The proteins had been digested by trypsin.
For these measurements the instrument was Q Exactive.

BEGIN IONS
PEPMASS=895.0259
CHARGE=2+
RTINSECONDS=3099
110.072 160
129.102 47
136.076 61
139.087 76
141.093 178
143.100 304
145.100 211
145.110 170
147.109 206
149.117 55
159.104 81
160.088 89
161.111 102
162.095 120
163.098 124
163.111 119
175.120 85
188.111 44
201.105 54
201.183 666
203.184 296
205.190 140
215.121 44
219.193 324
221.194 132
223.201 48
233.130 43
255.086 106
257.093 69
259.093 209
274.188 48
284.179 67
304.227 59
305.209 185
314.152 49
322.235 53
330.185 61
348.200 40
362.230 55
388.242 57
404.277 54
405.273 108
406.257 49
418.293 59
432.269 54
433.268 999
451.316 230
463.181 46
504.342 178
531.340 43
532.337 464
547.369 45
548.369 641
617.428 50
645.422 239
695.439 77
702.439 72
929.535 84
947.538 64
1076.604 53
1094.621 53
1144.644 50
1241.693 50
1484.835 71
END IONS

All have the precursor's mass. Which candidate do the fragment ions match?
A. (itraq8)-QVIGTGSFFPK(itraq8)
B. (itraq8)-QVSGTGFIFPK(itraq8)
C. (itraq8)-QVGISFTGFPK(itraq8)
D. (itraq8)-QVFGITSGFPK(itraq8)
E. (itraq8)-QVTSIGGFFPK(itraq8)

A ((itraq8)-QVIGTGSFFPK(itraq8)).

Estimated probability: 0.99
Ions assigned: [(433.268, "b1"), (548.369, "y2"), (532.337, "b2"), (645.422, "b3"), (451.316, "y1"), (305.209, "intact tag"), (504.342, "a2"), (405.273, "a1"), (929.535, "y5"), (695.439, "y3"), (702.439, "b4"), (947.538, "b7"), (1094.621, "b8"), (1076.604, "b8-H2O"), (1144.644, "y8"), (617.428, "a3"), (1241.693, "b9"), (531.340, "y2-NH3")]